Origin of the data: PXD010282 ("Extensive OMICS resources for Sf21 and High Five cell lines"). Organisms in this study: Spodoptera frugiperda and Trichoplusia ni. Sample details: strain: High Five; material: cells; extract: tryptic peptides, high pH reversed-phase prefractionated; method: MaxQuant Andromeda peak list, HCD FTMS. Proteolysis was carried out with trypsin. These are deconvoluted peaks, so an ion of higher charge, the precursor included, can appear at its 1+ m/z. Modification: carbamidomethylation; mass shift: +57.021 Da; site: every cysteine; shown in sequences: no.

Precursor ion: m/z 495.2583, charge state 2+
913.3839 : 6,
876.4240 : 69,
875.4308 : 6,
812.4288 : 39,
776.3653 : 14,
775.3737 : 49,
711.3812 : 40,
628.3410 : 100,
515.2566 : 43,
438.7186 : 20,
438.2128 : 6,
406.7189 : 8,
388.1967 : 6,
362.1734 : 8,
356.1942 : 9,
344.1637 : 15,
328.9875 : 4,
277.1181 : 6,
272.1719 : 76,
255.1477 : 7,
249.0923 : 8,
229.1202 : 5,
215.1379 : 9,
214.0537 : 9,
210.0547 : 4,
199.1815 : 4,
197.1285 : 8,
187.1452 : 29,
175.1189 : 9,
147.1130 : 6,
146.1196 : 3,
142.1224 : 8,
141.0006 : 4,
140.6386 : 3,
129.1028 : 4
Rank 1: ITM(+15.99)LNEPR
Estimated probability: 0.99
Close rivals: none
Modifications: oxidation on M3
Monoisotopic mass: 988.5012 Da
Precursor error: +0.9 ppm
Share of listed intensity explained: 86%
From protein: Ubiquitin-like domain-containing CTD phosphatase 1 (LOC113498953, A0A7E5W461)
Organism: Trichoplusia ni
Precursor neutral mass: 988.502 Da
Stretches of unproven order: N5-E6
Matched peaks: 175.12 [y1] | 187.15 [a2] | 197.13 [b2-18] | 215.14 [b2] | 249.09 [internal-TM(+15.99)] | 255.15 [y2-17] | 272.17 [y2] | 344.16 [b3-18] | 356.19 [y6-64^2+] | 362.17 [b3] | 388.20 [y6^2+] | 406.72 [y7-64^2+] | 438.72 [y7^2+] | 515.26 [y4] | 628.34 [y5] | 711.38 [y6-64] | 775.37 [y6] | 812.43 [y7-64] | 876.42 [y7]